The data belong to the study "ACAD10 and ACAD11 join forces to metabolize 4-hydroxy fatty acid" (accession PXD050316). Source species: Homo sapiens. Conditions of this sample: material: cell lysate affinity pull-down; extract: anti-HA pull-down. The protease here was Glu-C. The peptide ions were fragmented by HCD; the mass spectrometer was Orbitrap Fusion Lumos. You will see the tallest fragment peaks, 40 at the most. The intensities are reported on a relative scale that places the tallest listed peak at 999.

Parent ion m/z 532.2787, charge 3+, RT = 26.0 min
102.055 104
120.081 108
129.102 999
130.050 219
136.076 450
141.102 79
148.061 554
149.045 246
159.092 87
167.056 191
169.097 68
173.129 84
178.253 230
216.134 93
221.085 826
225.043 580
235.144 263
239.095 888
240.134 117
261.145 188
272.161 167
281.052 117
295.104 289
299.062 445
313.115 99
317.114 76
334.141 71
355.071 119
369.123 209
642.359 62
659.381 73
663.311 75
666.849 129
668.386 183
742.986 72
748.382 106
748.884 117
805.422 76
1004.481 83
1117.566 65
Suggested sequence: VYSKLNVQKSNWE - confident, 99%
Modifications: none
Calculated mass: 1593.8151 Da
Error: -0.5 ppm
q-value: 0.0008
Peak labels: 148.061 -> y1 +E, 334.141 -> y2 +W, 663.311 -> y5 +KSN, 1004.481 -> y8 +NVQ, 1117.566 -> y9 +L, 666.849 -> y11++ +SK, 748.382 -> y12++ +Y, 130.050 -> y1-H2O, 235.144 -> a2, 102.055 -> immonium E, 136.076 -> immonium Y, 159.092 -> immonium W, 748.884 -> y12++ iso1